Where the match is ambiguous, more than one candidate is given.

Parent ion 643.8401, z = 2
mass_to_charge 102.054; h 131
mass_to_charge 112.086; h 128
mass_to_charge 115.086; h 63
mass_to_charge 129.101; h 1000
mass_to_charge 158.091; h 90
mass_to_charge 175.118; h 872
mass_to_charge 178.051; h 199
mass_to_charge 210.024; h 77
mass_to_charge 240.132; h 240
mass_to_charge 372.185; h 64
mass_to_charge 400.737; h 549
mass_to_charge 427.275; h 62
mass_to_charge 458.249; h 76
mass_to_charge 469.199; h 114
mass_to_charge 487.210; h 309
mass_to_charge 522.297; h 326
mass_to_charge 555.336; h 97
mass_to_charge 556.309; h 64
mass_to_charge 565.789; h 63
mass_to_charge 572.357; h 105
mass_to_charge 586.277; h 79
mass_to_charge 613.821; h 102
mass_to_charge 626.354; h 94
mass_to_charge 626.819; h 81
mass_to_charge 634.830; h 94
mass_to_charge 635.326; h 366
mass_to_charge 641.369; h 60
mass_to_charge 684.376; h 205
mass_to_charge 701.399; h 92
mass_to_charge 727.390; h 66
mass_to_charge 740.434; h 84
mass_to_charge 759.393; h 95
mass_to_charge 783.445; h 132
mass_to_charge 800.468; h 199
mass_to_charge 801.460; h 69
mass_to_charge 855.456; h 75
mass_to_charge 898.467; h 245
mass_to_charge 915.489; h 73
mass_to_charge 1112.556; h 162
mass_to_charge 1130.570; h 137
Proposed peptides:
1) GGEKDVEQIRR (0.99)
Elemental formula: C52H91N19O19
Theoretical neutral mass: 1285.6739 Da
Error: -6.4 ppm
Explained intensity: 64%
Bond coverage: 6 of 10
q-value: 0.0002
From protein: Large ribosomal subunit protein bL9 (rplI, Q9X8U5)
Residues whose order the peaks leave open: G1-E3, Q8-R10
Annotated peaks: 175.118 (y1) | 572.357 (y4) | 701.399 (y5) | 800.468 (y6) | 400.737 (y6^2) | 915.489 (y7) | 458.249 (y7^2) | 522.297 (y8^2) | 372.185 (b4) | 487.210 (b5) | 586.277 (b6) | 1112.556 (b10) | 158.091 (y1-NH3) | 427.275 (y3-NH3) | 555.336 (y4-NH3) | 684.376 (y5-NH3) | 783.445 (y6-NH3) | 898.467 (y7-NH3) | 469.199 (b5-H2O) | 634.830 (prec-H2O^2) | 635.326 (prec-NH3^2) | 102.054 (imm E) | 112.086 (imm R-NH3)

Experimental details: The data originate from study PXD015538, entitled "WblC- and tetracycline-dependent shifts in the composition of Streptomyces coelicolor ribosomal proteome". Sample: Streptomyces coelicolor A3(2). Sample conditions: strain: A3(2); material: 70S ribosome fraction; genotype: wild type; treatment: untreated. Protein digestion was performed with trypsin. The instrument was Q Exactive, and the fragmentation method was HCD.